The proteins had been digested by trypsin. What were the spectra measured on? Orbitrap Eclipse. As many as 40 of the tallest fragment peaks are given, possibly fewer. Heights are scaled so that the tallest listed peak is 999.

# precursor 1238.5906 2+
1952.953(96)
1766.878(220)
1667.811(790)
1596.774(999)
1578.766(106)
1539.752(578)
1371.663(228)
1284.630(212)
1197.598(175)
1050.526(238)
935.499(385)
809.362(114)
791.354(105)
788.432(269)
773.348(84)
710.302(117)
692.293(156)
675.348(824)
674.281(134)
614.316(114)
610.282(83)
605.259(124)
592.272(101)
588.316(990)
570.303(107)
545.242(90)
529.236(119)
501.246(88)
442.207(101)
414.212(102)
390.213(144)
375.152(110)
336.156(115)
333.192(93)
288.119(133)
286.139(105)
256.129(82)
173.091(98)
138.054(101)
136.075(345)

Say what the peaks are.
y2 333.192
y3 390.213
y5 588.316
y6 675.348
y7 788.432
y8 935.499
y9 1050.526
y10 1197.598
y11 1284.630
y12 1371.663
y14 1539.752
y15 1596.774
y16 1667.811
y17 1766.878
y19 1952.953
b2 173.091
b3 336.156
b7 710.302
b8 809.362
y5-H2O 570.303
y15-H2O 1578.766
b7-H2O 692.293
b8-H2O 791.354
int PAS 256.129
int GEV 286.139
int TGE 288.119
int STGE 375.152
int PTGW 442.207
int PASSFD 605.259
imm(Y) 136.075

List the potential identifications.
TAYSTGEVAGPASSFDFLSPTGWK
Certainty: 0.99

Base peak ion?
m/z 1596.774 is labelled y15, which refers to the last 15 residues (GPASSFDFLSPTGWK), charge 1+.

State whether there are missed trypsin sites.
None were missed.

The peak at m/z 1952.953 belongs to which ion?
Ion: y19. m/z: 1952.953. Corresponds to the last 19 residues (GEVAGPASSFDFLSPTGWK), charge 1+.